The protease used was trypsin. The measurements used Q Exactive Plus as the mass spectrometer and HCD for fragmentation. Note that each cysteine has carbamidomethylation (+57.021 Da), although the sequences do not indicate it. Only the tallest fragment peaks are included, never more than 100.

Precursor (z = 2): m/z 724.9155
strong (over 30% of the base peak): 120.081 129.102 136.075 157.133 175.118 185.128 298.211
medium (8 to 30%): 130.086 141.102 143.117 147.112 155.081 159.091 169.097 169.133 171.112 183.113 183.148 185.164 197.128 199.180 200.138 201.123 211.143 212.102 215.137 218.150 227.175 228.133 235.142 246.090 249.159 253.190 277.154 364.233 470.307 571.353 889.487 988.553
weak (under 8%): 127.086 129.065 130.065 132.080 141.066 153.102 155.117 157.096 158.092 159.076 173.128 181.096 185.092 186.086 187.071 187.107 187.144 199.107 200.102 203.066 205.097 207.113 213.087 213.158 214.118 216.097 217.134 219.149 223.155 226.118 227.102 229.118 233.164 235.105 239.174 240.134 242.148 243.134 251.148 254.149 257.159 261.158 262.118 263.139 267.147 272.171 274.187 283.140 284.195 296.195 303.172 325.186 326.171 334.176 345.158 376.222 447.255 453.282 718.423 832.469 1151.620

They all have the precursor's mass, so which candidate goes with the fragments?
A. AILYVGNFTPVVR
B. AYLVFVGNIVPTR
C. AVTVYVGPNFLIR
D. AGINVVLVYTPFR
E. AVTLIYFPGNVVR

Candidate A. Count the b and y ions that match: 11 for A, 3 for B, 2 for C, 3 for D and 3 for E.

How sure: confident, 99%
Peak labels:
* 120.08 = immonium F
* 129.10 = VG-CO internal
* 136.08 = immonium Y
* 157.10 = VG internal
* 157.13 = a2
* 158.09 = y1-NH3
* 169.13 = PV-CO internal
* 171.11 = TP-CO internal
* 175.12 = y1
* 181.10 = TP-H2O internal
* 185.13 = b2
* 197.13 = PV internal
* 199.11 = TP internal
* 199.18 = IL-CO internal
* 227.18 = IL internal
* 235.14 = YV-CO internal
* 249.16 = LY-CO internal
* 257.16 = y2-NH3
* 262.12 = NF internal
* 263.14 = YV internal
* 274.19 = y2
* 277.15 = LY internal
* 296.20 = PVV internal
* 298.21 = b3
* 376.22 = LYV internal
* 453.28 = y4-NH3
* 470.31 = y4
* 571.35 = y5
* 718.42 = y6
* 832.47 = y7
* 889.49 = y8
* 988.55 = y9
* 1151.62 = y10